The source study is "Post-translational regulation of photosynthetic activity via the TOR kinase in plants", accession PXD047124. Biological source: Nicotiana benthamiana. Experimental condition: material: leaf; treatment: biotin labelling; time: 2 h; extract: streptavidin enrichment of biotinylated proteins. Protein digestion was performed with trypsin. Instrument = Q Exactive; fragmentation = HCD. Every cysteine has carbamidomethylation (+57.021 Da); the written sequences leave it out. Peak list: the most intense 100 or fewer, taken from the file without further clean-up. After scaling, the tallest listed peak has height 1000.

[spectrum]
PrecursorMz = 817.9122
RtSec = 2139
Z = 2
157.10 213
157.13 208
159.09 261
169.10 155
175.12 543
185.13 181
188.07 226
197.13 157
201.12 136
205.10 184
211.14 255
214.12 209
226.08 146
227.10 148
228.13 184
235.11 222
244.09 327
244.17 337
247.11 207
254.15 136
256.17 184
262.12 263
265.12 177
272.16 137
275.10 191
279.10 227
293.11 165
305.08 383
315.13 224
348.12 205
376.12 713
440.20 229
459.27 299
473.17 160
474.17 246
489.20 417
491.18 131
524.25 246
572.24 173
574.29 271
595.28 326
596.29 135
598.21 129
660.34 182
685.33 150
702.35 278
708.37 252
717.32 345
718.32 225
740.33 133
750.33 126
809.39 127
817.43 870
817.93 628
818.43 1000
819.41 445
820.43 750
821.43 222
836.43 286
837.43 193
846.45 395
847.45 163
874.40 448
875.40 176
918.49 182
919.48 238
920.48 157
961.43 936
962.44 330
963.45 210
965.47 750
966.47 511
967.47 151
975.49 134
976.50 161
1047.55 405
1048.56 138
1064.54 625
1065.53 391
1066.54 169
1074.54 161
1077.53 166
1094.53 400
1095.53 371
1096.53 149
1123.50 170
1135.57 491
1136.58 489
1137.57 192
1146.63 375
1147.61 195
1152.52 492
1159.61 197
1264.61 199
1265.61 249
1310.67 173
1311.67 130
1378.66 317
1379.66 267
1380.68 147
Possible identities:
1. [+42.0106]-M[+15.9949]DAIVQVPYNATVR [95%]
Chemical formula: C71H115N19O23S
Calculated mass: 1633.8134 Da
Precursor error: -2.2 ppm
Matched intensity: 15%
Cleavages seen: 6 of 13
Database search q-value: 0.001
Precursor neutral mass: 1633.810 Da
Residues whose order the peaks leave open: M1-D2, Q6-V7, P8-V13
Ions assigned: y1 = 175.12 | y7 = 820.43 | y9 = 1047.55 | y10 = 1146.63 | b2 = 305.08 | b3 = 376.12 | b4 = 489.20 | a3 = 348.12 | p-NH3²⁺ = 809.39 | y7 isotope = 821.43 | y9 isotope = 1048.56
Another precursor seems to contribute: GVVNEAVEQIAYADR, 2+, precursor 817.41. Ions: b2 = 157.10 | b3 = 256.17 | y5 = 595.28 | y7 = 836.43 | y8 = 965.47 | y9 = 1064.54 | y10 = 1135.57 | y11 = 1264.61